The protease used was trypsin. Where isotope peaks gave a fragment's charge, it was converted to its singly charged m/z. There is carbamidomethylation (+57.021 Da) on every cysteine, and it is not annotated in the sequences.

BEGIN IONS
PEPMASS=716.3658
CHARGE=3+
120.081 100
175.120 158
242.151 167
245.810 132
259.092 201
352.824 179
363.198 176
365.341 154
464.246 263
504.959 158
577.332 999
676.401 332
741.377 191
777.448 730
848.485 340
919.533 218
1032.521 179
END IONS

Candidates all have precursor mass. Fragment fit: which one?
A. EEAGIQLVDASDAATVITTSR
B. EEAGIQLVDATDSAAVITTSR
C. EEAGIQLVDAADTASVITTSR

Answer: A
Matched b and y ions per candidate: 10 for A, 7 for B and 7 for C.

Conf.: near certain, 99%
What each peak is:
y5 577.332
y7 777.448
y8 848.485
y6 676.401
y4 464.246
y9 919.533
b2 259.092
b7 741.377
y3 363.198
internal IQ 242.151
y1 175.120